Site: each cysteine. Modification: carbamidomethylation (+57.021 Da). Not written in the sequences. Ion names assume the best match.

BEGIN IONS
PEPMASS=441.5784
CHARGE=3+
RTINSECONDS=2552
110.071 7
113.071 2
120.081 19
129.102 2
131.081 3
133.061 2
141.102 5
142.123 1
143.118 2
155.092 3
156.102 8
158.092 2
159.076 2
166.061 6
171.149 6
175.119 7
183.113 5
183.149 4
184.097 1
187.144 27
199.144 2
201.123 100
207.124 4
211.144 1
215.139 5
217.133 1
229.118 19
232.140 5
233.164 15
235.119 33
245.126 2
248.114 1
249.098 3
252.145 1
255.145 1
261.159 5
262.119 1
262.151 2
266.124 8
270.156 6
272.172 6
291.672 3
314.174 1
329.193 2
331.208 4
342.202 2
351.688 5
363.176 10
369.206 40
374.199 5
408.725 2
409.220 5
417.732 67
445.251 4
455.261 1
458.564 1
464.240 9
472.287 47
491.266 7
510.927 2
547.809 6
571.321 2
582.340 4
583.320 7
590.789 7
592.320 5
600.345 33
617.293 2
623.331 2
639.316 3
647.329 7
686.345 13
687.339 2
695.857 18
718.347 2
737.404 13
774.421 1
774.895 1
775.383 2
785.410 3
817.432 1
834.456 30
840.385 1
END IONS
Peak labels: {"110.07": "H immonium", "120.08": "F immonium", "158.09": "y1-NH3", "175.12": "y1", "183.15": "int PL-CO", "201.12": "a2", "207.12": "int PH-CO", "211.14": "int PL", "229.12": "b2", "233.16": "int LF-CO", "235.12": "int PH", "245.13": "y2-NH3", "261.16": "int LF", "262.15": "y2", "266.12": "int HQ", "291.67": "y5-H2O(2+)", "342.20": "b3", "363.18": "int PHQ", "369.21": "y6(2+)", "408.73": "y7-H2O(2+)", "409.22": "y7-NH3(2+)", "417.73": "y7(2+)", "455.26": "y4-NH3", "472.29": "y4", "491.27": "y8(2+)", "547.81": "y9(2+)", "582.34": "y5-H2O", "583.32": "y5-NH3", "600.35": "y5", "737.40": "y6", "817.43": "y7-NH3", "834.46": "y7"}
Likeliest peptide: DILFPHQPLSR
Est. probability: 99%
Competing matches: none in contention
Elemental formula: C61H95N17O16 | Monoisotopic mass: 1321.7143 Da | From protein: WD repeat-containing protein 20 (WDR20, Q8TBZ3) | Neutral mass: 1321.713 Da

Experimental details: The sample derives from Homo sapiens. Fragmentation technique: HCD.